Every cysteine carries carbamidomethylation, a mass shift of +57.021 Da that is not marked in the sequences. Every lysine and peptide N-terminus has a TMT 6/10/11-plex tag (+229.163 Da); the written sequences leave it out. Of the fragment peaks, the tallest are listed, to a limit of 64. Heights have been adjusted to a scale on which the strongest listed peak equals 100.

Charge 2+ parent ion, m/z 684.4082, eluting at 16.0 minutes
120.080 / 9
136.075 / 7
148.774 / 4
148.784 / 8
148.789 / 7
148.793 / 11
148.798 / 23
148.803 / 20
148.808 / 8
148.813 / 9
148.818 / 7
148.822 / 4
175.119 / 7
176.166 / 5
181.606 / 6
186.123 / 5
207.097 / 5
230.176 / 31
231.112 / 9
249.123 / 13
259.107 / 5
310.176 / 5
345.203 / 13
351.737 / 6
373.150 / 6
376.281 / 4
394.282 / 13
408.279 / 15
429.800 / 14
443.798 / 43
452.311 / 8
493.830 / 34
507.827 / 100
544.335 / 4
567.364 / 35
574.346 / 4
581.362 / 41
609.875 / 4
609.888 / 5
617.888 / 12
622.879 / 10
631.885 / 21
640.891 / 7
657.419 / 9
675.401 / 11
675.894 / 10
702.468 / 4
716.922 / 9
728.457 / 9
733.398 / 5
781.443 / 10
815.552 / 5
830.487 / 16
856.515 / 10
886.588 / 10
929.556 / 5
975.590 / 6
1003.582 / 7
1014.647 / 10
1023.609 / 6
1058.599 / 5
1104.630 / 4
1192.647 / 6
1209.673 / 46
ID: DKLAQFTS, probability 99%
Elemental formula: C56[13C]8H104N12[15N]2O18
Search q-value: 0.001
Protein match: Formate acetyltransferase 1 (pflB, P09373)
Location: 196-203
Observed mass: 1366.802 Da
Cleavage: one end was not made by the enzyme
Residues the ladder does not order: none
Peak identities: 507.827 [b5^2], 443.798 [b4^2], 581.362 [b6^2], 631.885 [b7^2], 345.203 [b1], 675.401 [precursor-H2O^2], 675.894 [precursor-NH3^2], 1014.647 [b5], 886.588 [b4], 622.879 [b7-H2O^2], 120.080 [immonium F], 1023.609 [y7], 815.552 [b3], 207.097 [y2], 702.468 [b2]

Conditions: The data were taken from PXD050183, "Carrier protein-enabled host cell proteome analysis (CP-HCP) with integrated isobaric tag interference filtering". Sample from Escherichia coli. Sample conditions: strain: DH5-alpha; material: cell lysate digest; medium: LB broth. Protease used: trypsin. Measured on Orbitrap Fusion (HCD).